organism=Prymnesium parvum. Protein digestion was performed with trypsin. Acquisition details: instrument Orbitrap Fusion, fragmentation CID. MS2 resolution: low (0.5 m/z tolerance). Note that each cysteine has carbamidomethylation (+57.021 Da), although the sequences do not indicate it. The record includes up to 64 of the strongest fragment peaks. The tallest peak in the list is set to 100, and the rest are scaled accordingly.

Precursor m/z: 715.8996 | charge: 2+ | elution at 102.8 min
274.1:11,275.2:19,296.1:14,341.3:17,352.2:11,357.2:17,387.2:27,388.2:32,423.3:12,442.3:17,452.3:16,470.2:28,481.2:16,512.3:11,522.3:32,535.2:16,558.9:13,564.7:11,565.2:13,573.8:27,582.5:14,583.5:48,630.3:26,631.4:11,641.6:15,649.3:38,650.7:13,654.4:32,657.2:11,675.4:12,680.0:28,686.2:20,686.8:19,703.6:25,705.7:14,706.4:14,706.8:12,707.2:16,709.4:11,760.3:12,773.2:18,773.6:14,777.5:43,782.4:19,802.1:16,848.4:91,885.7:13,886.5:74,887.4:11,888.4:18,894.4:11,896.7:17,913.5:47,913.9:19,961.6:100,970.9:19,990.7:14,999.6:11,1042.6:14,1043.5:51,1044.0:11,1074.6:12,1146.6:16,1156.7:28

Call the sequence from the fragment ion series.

The neutral mass is 1429.785 Da for the 2+ precursor at m/z 715.8996.

y ions in order from the C-terminus, measured from water plus a proton (19.018):
y2 275.2: +256.2 = possibly K/Q + K/Q
y3 388.2: +113.0 = L/I
y4 535.2: +147.0 = F
y5 649.3: +114.1 = N
y6 777.5: +128.2 = K/Q
y7 848.4: +70.9 = A
y8 961.6: +113.2 = L/I
y9 1074.6: +113.0 = L/I
MH+ - last y ion: 356.2 = a stretch of undetermined residues

Take a proton (1.007) as the start and read the b series from the N-terminus:
b(n) 357.2: +356.2 = a stretch of undetermined residues
b(n) 470.2: +113.0 = L/I
b(n) 583.5: +113.3 = L/I
b(n) 654.4: +70.9 = A
b(n) 782.4: +128.0 = K/Q
b(n) 1043.5: +261.1 = a gap that fits C(+57.02) + T, or F + N, or M(+15.99) + N (order open)
b(n) 1156.7: +113.2 = L/I
From the last b ion to the whole peptide (MH+ - H2O): 256.1 = possibly K/Q + K/Q

The steps fix <356.2>LLA(K/Q)NFL<256.2>, where a mass stands for residues that they leave open. Mass does not tell L from I, so L stands for either.

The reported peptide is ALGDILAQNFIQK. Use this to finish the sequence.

The gap of 356.2 is ALGD, calculated 356.170.
The gap of 256.2 is QK, calculated 256.154.
Peptide mass: 1429.793 Da (calculated).

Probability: 99%
Assignments:
m/z 275.2: y2
m/z 357.2: b4
m/z 388.2: y3
m/z 442.3: a5
m/z 452.3: b5-18
m/z 470.2: b5
m/z 481.2: y8^2
m/z 535.2: y4
m/z 583.5: b6
m/z 649.3: y5
m/z 654.4: b7
m/z 760.3: y6-17
m/z 777.5: y6
m/z 782.4: b8
m/z 848.4: y7
m/z 961.6: y8
m/z 1043.5: b10
m/z 1074.6: y9
m/z 1156.7: b11